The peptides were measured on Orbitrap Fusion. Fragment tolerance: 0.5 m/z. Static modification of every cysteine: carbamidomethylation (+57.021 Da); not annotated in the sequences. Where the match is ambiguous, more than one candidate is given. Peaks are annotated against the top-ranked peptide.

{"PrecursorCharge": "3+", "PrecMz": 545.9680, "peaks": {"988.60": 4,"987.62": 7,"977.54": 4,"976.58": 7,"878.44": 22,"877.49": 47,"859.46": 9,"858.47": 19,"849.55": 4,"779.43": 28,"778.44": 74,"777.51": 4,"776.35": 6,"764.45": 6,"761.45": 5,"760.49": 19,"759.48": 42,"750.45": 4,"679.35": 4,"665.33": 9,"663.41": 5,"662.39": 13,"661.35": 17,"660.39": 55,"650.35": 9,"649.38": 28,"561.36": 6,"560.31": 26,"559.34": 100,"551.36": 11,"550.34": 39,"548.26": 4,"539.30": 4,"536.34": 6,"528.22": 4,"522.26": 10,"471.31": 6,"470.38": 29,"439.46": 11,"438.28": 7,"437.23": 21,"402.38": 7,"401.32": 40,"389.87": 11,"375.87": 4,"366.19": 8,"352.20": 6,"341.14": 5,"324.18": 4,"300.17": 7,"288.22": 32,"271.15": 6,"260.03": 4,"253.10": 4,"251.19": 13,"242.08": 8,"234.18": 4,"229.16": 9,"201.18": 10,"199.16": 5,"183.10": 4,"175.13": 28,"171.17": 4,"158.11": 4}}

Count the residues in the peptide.
Peptide length = 15 residues.

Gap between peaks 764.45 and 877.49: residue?
Spacing 113.04 -> leucine or isoleucine (L/I), residue mass 113.08.

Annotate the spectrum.
175.13 [y1], 288.22 [y2], 764.45 [y7], 877.49 [y8], 439.46 [y8++], 341.14 [b3], 759.48 [b7], 158.11 [y1-NH3], 271.15 [y2-NH3], 660.39 [y6-NH3], 324.18 [b3-NH3], 199.16 [a2], 437.23 [b4-NH3 or b8++], 661.35 [y6-NH3 iso1], 760.49 [b7 iso1], 878.44 [y8 iso1]

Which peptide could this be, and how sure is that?
IINIASM(+15.99)LSFQGGIR
Confidence in the match: 90%
Not ruled out: none

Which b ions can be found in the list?
b3 and b7.

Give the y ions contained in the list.
y1, y2, y7 and y8.